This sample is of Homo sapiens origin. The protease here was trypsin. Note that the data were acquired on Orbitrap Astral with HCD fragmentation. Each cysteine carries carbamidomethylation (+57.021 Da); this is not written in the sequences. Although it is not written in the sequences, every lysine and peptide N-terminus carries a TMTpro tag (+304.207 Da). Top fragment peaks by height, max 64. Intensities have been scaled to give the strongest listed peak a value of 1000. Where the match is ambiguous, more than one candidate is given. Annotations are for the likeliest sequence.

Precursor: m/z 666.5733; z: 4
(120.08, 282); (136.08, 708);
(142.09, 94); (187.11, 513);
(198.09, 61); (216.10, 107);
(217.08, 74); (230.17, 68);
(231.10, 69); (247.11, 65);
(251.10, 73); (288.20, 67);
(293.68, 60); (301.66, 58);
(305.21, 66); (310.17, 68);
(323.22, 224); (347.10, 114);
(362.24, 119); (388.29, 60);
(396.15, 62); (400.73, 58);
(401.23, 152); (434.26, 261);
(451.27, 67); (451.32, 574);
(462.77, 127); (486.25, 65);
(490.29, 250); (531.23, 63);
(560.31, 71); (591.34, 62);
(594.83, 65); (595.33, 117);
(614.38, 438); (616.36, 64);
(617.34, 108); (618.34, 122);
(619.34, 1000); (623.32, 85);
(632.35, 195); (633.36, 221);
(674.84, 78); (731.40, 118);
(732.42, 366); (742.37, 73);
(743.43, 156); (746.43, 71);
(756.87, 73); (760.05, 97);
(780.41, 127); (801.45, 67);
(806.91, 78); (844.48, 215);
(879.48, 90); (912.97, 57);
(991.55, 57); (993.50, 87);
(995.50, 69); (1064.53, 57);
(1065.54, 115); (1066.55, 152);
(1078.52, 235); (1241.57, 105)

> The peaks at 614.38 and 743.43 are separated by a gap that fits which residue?
Delta = 129.05; match: glutamate (E) (residue mass 129.04).

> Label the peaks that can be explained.
451.32 y1; 614.38 y2; 743.43 y3; 844.48 y4; 991.55 y5; 362.24 b1; 490.29 b2; 619.34 b3; 732.42 b4; 1078.52 b7; 591.34 a3; 198.09 internal NT-18; 216.10 internal NT; 217.08 internal SE; 231.10 internal TE; 251.10 internal YS; 347.10 internal CAD; 120.08 immonium F; 136.08 immonium Y; 305.21 whole tag

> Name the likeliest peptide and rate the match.
1) GQELCADYSENTFTEYK (prob. 0.99)

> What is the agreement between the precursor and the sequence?
Since the calculated m/z is 666.5752, the error works out to -2.9 ppm.